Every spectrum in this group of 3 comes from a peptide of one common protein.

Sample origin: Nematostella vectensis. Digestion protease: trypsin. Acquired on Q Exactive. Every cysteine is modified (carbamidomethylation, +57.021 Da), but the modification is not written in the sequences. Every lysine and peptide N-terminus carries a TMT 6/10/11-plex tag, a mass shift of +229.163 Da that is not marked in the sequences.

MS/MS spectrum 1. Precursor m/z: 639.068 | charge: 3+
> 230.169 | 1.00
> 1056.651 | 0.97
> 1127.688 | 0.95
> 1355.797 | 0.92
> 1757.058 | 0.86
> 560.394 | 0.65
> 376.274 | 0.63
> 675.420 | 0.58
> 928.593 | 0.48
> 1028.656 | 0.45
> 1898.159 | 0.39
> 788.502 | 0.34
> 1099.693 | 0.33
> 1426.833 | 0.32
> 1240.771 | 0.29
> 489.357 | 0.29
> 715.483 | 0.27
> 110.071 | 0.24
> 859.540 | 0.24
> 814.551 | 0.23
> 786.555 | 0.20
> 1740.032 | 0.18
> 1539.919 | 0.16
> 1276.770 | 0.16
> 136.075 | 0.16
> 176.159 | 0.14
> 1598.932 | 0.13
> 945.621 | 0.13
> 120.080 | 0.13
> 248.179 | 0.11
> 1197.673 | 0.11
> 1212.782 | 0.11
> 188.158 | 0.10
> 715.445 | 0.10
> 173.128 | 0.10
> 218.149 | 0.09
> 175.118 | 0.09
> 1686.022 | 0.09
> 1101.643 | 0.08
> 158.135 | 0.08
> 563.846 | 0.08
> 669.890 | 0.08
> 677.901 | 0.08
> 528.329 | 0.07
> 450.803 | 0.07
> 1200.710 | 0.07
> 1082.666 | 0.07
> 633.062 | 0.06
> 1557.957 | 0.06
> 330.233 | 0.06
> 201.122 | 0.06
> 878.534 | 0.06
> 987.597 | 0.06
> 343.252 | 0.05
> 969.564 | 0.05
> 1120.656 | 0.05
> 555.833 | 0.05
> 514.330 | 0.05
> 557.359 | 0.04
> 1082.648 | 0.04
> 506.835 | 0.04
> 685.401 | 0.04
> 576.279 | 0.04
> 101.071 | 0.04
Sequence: QKVNQAIDALK
Chance of being right: 0.99
Fragment assignments: 376.27 = y(1)+ +K | 489.36 = y(2)+ +L | 560.39 = y(3)+ +A | 675.42 = y(4)+ +D | 788.50 = y(5)+ +I | 859.54 = y(6)+ +A | 987.60 = y(7)+ +Q | 1101.64 = y(8)+ +N | 1200.71 = y(9)+ +V | 1557.96 = y(10)+ +K | 715.48 = b(2)+ +QK | 814.55 = b(3)+ +V | 928.59 = b(4)+ +N | 1056.65 = b(5)+ +Q | 1127.69 = b(6)+ +A | 1240.77 = b(7)+ +I | 1355.80 = b(8)+ +D | 1426.83 = b(9)+ +A | 1539.92 = b(10)+ +L | 555.83 = b(6)-NH3++ | 669.89 = b(8)-NH3++ | 330.23 = a(1)+ | 786.56 = a(3)+ | 1028.66 = a(5)+ | 1099.69 = a(6)+ | 1212.78 = a(7)+ | 633.06 = p-H2O+++ | 101.07 = immonium Q | 230.17 = whole tag

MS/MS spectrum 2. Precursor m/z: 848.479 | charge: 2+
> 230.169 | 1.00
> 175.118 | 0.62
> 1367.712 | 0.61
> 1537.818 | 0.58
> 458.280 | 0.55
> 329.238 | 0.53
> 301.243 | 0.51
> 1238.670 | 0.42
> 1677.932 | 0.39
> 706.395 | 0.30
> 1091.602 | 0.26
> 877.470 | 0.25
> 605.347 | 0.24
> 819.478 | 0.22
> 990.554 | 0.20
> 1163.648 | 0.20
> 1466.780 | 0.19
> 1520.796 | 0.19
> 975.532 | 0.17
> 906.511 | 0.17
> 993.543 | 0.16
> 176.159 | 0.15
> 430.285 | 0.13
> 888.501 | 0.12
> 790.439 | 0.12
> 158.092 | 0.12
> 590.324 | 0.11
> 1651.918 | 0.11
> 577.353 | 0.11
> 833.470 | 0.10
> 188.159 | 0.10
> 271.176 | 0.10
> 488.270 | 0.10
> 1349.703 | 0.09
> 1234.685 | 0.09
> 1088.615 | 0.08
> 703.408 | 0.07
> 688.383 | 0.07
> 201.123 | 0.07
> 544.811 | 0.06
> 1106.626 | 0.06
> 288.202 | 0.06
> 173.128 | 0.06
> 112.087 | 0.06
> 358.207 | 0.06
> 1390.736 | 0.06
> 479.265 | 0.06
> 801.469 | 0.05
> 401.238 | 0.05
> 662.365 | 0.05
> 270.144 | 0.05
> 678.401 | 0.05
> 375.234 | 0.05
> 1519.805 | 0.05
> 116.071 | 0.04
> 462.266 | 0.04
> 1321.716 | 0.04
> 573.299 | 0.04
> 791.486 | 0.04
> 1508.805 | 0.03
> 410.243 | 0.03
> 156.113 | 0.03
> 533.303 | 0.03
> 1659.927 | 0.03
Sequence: VEFTLSSLGASSLR
Chance of being right: 0.99
Fragment assignments: 175.12 = y(1)+ +R | 288.20 = y(2)+ +L | 375.23 = y(3)+ +S | 462.27 = y(4)+ +S | 533.30 = y(5)+ +A | 590.32 = y(6)+ +G | 703.41 = y(7)+ +L | 790.44 = y(8)+ +S | 877.47 = y(9)+ +S | 990.55 = y(10)+ +L | 1091.60 = y(11)+ +T | 1238.67 = y(12)+ +F | 1367.71 = y(13)+ +E | 329.24 = b(1)+ +V | 458.28 = b(2)+ +E | 605.35 = b(3)+ +F | 706.40 = b(4)+ +T | 819.48 = b(5)+ +L | 906.51 = b(6)+ +S | 993.54 = b(7)+ +S | 1106.63 = b(8)+ +L | 1163.65 = b(9)+ +G | 1234.69 = b(10)+ +A | 1321.72 = b(11)+ +S | 158.09 = y(1)-NH3+ | 271.18 = y(2)-NH3+ | 358.21 = y(3)-NH3+ | 573.30 = y(6)-NH3+ | 1349.70 = y(13)-H2O+ | 688.38 = b(4)-H2O+ | 801.47 = b(5)-H2O+ | 888.50 = b(6)-H2O+ | 975.53 = b(7)-H2O+ | 1088.62 = b(8)-H2O+ | 1390.74 = b(12)-H2O+ | 301.24 = a(1)+ | 430.29 = a(2)+ | 577.35 = a(3)+ | 678.40 = a(4)+ | 791.49 = a(5)+ | 173.13 = internal LS-CO | 201.12 = internal LS | 401.24 = internal LSSL | 112.09 = immonium R-NH3 | 230.17 = whole tag

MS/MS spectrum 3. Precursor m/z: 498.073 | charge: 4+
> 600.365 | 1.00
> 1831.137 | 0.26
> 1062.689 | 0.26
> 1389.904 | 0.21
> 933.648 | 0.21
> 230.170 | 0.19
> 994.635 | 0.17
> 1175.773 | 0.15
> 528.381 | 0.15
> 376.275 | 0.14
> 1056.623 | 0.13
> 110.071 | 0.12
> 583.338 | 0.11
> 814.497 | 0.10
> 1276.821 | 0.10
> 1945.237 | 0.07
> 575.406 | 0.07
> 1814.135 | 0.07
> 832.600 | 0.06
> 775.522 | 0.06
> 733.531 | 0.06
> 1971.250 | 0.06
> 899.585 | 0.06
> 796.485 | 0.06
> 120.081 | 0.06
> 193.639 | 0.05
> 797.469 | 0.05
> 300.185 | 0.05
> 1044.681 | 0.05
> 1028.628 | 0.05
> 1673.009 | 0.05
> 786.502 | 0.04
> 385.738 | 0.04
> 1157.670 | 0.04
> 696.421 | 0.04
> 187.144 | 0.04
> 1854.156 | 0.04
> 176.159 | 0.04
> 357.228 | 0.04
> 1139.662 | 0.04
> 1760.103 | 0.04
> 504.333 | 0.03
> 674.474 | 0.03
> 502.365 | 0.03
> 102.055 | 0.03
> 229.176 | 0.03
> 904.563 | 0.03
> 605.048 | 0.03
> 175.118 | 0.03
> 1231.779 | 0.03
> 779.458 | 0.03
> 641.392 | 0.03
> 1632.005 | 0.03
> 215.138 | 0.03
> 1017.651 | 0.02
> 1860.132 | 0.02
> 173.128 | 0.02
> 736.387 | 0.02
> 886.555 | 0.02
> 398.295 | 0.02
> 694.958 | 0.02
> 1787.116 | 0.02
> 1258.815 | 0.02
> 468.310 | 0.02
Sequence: RVDLTLETVKK
Chance of being right: 0.99
Fragment assignments: 376.28 = y(1)+ +K | 733.53 = y(2)+ +K | 832.60 = y(3)+ +V | 933.65 = y(4)+ +T | 1062.69 = y(5)+ +E | 1175.77 = y(6)+ +L | 1276.82 = y(7)+ +T | 1389.90 = y(8)+ +L | 193.64 = b(1)++ +R | 600.37 = b(3)+ +VD | 357.23 = b(4)++ +L | 814.50 = b(5)+ +T | 1056.62 = b(7)+ +LE | 1157.67 = b(8)+ +T | 1044.68 = y(5)-H2O+ | 1258.82 = y(7)-H2O+ | 468.31 = b(2)-NH3+ | 583.34 = b(3)-NH3+ | 696.42 = b(4)-NH3+ | 796.49 = b(5)-H2O+ | 797.47 = b(5)-NH3+ | 1139.66 = b(8)-H2O+ | 786.50 = a(5)+ | 1028.63 = a(7)+ | 187.14 = internal LT-CO | 215.14 = internal LT | 102.06 = immonium E | 230.17 = whole tag

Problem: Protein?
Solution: Uncharacterized protein (NEMVEDRAFT_v1g207976, A7S7G8).

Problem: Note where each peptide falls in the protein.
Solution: RVDLTLETVKK (195-205), VEFTLSSLGASSLR (421-434), QKVNQAIDALK (435-445).

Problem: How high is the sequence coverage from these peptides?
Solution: A total of 36 of 801 residues (4%).